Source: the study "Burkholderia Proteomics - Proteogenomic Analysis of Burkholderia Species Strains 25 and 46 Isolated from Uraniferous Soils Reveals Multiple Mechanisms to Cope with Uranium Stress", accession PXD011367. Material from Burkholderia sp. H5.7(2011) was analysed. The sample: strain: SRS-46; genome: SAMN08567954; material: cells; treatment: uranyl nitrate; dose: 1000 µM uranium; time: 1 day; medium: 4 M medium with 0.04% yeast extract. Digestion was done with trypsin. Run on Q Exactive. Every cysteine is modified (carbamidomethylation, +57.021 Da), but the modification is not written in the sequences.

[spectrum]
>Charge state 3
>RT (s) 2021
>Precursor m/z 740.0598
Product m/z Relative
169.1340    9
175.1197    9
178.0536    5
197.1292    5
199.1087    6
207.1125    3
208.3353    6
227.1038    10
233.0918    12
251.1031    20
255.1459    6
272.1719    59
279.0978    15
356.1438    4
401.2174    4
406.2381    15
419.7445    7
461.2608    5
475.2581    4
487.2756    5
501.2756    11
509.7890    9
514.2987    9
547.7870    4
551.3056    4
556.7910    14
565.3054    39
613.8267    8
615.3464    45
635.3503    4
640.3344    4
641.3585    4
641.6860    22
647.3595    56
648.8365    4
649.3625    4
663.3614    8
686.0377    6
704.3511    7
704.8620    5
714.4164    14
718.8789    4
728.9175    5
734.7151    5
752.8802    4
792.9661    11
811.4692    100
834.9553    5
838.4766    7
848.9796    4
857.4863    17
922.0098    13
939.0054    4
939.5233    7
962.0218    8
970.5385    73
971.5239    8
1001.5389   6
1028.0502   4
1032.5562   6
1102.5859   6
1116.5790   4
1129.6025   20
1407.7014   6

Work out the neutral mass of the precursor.
2217.158 Da, where the mass equals 3 times (m/z − 1.00728).

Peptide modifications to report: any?
Negative.

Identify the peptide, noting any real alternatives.
YDPEEKRVVYQPVTIEPR
Reliability: 0.99

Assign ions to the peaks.
ion	m/z
y7	811.4692
y16²⁺	970.5385
y2	272.1719
y16³⁺	647.3595
y5	615.3464
a2	251.1031
y14²⁺	857.4863
y7²⁺	406.2381
b2	279.0978
y6	714.4164
y15²⁺	922.0098
y13²⁺	792.9661
int(PE)	227.1038
int(PV-CO)	169.1340
y4	514.2987
y1	175.1197
y16-NH3²⁺	962.0218
b11²⁺	704.3511
y8	939.5233
int(PE-CO)	199.1087
y9	1102.5859
y2-NH3	255.1459
b11	1407.7014
y8-H2O²⁺	461.2608
int(PV)	197.1292
y12²⁺	728.9175
y14-NH3²⁺	848.9796
y17²⁺	1028.0502
b9	1116.5790
int(PEE)	356.1438
y3	401.2174
b12²⁺	752.8802